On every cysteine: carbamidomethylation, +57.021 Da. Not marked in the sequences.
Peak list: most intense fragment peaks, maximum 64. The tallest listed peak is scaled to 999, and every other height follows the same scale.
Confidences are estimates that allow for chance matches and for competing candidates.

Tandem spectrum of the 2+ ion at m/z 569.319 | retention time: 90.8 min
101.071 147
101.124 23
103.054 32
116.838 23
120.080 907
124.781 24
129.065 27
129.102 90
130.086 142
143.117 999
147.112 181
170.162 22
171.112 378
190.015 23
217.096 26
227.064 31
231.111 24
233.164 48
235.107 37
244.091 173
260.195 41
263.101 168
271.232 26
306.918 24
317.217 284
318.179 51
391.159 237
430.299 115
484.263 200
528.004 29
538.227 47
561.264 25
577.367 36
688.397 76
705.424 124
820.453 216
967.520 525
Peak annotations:
y1+	147.112
y2+	260.195
y3+	317.217
y4+	430.299
y5+	577.367
y6+	705.424
y7+	820.453
y8+	967.520
y8++	484.263
b2+	171.112
b3+	318.179
b5+	561.264
y1-H2O+	129.102
y1-NH3+	130.086
y6-NH3+	688.397
a2+	143.117
internal-FD-CO	235.107
internal-DQ	244.091
internal-FD	263.101
internal-FDQ	391.159
internal-FDQF	538.227
Q immonium	101.071
F immonium	120.080
Suggested sequence: AVFDQFIGLK
Confidence: 0.99
Modified residues: none
Theoretical neutral mass: 1136.6230 Da
Intensity explained: 93%
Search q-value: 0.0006
Protein's organism: Brugia malayi
Observed mass: 1136.623 Da

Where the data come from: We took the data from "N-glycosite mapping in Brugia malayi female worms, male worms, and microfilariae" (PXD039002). This sample is of Brugia malayi origin. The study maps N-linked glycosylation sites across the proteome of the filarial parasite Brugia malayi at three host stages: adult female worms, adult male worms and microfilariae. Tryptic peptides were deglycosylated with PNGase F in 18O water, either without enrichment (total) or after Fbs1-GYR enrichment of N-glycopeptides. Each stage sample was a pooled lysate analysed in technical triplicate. Conditions of this sample: material: whole worms; time: adult female; treatment: PNGase F deglycosylation in 18O water; extract: total tryptic peptides (no enrichment). Digestion: trypsin. Spectra were recorded on Q Exactive using HCD fragmentation.